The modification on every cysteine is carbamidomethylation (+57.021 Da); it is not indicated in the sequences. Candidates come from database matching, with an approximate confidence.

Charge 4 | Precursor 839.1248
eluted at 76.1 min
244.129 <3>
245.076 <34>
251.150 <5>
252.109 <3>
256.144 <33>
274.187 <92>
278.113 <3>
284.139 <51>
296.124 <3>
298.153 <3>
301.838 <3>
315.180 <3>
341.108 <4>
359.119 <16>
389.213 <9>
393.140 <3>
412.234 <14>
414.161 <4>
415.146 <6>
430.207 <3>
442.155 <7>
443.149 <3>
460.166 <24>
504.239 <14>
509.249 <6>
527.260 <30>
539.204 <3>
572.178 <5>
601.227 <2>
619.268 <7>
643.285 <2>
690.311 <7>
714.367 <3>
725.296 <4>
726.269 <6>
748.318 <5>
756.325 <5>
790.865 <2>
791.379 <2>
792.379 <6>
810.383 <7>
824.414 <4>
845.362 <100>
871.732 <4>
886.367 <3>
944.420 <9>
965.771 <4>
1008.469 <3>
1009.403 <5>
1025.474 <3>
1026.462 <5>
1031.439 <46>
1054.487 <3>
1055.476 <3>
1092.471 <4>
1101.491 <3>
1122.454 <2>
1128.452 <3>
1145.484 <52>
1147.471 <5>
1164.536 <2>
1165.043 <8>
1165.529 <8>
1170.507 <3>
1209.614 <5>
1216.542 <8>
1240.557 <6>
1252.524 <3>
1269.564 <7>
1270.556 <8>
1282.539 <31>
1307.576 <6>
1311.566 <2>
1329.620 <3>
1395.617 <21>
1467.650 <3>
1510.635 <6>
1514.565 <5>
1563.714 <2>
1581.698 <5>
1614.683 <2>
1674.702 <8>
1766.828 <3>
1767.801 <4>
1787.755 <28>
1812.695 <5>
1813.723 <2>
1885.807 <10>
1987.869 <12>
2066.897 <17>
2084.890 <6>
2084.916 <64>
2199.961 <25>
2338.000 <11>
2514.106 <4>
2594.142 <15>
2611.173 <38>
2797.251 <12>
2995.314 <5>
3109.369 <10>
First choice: DENTPWPWKDPTVNYDLHNWPEDDDVR, 99%
Modifications: none; Elemental formula: C150H205N39O50; Mass error: +0.1 ppm; Cleavages seen: 23 of 26; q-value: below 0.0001; Protein: Glutamate--cysteine ligase (SMACR_03225, A0A8S8ZUE6); Location: 223-249; Taxon: Sordaria macrospora; Neutral mass: 3352.470 Da
Assigned peaks: {"845.36": "y7", "274.19": "y2", "2084.92": "y17", "1145.48": "y9", "284.14": "PW internal", "1031.44": "y8", "2611.17": "y21", "245.08": "b2", "256.14": "PW-CO internal", "1282.54": "y10", "527.26": "PWKD internal", "1787.76": "y14", "2199.96": "y18", "460.17": "b4", "1395.62": "y11", "2066.90": "y17-H2O", "359.12": "b3", "2594.14": "y21-NH3", "412.23": "PWK internal", "504.24": "y4", "2797.25": "y22", "1987.87": "y16", "3109.37": "y25", "389.21": "y3", "1270.56": "b10 isotope", "1269.56": "b10", "690.31": "PTVNYD internal", "619.27": "y5", "442.16": "b4-H2O", "726.27": "b6-NH3", "1510.64": "y12", "251.15": "LH internal", "748.32": "y6", "1009.40": "b8-NH3", "572.18": "PEDDD internal", "725.30": "b6-H2O", "2514.11": "y20", "341.11": "b3-H2O", "1467.65": "b12", "539.20": "b5-H2O", "278.11": "NY internal", "244.13": "KD internal", "252.11": "HN internal", "1252.52": "b10-NH3", "1128.45": "y9-NH3", "315.18": "WK internal", "430.21": "WKD internal", "393.14": "NYD internal", "1164.54": "y19++"}

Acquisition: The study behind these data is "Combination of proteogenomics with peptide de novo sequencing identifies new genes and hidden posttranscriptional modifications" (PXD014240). This sample is of Sordaria macrospora origin. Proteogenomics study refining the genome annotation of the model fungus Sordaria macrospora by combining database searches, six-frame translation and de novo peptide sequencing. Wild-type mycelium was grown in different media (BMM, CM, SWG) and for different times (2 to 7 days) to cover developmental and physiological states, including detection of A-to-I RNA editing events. Conditions of this sample: strain: R19027 (wild type); genotype: wild type; genome: PRJNA391581; material: mycelium; time: 7 days; medium: BMM liquid medium; method: trypsin digestion, pH 8. The proteins were cleaved with trypsin.